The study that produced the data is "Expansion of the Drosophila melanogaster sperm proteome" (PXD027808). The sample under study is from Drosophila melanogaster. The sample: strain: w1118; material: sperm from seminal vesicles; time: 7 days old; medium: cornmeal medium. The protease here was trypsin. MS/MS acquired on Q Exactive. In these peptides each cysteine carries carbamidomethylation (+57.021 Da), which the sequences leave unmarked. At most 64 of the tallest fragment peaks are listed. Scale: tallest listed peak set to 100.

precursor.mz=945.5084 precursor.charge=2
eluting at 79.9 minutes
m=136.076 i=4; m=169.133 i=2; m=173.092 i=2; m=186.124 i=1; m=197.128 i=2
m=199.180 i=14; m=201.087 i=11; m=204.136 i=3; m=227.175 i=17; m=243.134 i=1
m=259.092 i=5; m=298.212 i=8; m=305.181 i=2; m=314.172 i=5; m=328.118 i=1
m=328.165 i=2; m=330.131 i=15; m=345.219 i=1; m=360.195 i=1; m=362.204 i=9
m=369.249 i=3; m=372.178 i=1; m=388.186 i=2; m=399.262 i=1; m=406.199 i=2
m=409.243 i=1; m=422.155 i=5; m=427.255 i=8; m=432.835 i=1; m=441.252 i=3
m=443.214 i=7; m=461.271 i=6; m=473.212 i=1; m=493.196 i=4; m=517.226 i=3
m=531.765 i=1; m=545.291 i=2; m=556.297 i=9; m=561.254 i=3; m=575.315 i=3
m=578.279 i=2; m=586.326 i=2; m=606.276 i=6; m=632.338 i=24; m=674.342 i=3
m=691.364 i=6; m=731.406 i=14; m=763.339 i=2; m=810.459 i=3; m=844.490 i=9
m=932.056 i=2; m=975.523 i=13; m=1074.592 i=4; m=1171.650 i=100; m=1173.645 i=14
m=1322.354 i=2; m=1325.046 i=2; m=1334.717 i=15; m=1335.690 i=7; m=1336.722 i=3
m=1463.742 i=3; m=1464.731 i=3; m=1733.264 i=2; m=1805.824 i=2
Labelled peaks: y2 = 204.136, y3 = 305.181, y4 = 362.204, y5 = 461.271, y6 = 575.315, y7 = 632.338, y8 = 731.406, y9 = 844.490, y10 = 975.523, y11 = 1074.592, y12 = 1171.650, y12++ = 586.326, y13 = 1334.717, y14 = 1463.742, b2 = 227.175, b3 = 298.212, b4 = 427.255, b5 = 556.297, y2-H2O = 186.124, b4-H2O = 409.243, a2 = 199.180, a4 = 399.262, int PV-CO = 169.133, int AE-CO = 173.092, int PV = 197.128, int AE = 201.087, int EE = 259.092, int LAE = 314.172, int AEE = 330.131, int EEY = 422.155, int PVML = 441.252, int LAEE = 443.214, int AEEY = 493.196, imm. Y = 136.076
Candidates:
* LLAEEYPVMLVGNVGTGK [0.99]
Elemental formula: C85H140N20O26S; Precursor error: +2.9 ppm; Bonds covered: 15 of 17; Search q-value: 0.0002; Observed mass: 1889.002 Da; Residues whose order the peaks leave open: G17-K18